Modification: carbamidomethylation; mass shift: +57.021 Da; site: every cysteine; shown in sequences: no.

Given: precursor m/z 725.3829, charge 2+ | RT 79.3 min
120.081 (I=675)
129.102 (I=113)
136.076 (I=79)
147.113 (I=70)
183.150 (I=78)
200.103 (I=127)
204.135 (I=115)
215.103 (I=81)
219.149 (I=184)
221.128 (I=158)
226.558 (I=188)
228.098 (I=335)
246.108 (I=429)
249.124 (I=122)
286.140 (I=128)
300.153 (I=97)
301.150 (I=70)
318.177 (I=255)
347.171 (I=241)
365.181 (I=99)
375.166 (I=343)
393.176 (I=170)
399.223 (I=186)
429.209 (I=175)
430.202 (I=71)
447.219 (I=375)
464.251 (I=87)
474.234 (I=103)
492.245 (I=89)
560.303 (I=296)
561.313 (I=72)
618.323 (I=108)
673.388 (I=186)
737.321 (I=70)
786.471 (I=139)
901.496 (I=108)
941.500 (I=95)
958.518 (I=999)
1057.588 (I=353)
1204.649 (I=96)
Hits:
1. SGTFVGDLLIENGK, probability 50%
2. SGTFVGDILIENGK, probability 50%
The I/L forms fit the peaks equally well.
Observed mass: 1448.751 Da
Peak identities under the best match: immonium F = 120.08 | y1-H2O = 129.10 | y1 = 147.11 | y2 = 204.14 | internal TF-CO = 221.13 | b3-H2O = 228.10 | b3 = 246.11 | internal TF = 249.12 | internal GDL = 286.14 | y3-NH3 = 301.15 | y3 = 318.18 | a4 = 365.18 | b4-H2O = 375.17 | b4 = 393.18 | internal GDLL = 399.22 | y4-H2O = 429.21 | y4 = 447.22 | a5 = 464.25 | b5-H2O = 474.23 | b5 = 492.25 | y5 = 560.30 | y6 = 673.39 | y7 = 786.47 | y8 = 901.50 | y9-NH3 = 941.50 | y9 = 958.52 | y10 = 1057.59 | y11 = 1204.65

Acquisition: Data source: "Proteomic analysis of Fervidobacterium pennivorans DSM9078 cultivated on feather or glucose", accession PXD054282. The analysed material came from Fervidobacterium pennivorans DSM 9078. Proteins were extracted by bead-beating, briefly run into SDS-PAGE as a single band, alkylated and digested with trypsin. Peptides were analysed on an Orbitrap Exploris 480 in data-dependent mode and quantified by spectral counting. Conditions of this sample: strain: DSM 9078; genome: CP003260. Digestion: trypsin. The instrument used was Orbitrap Exploris 480.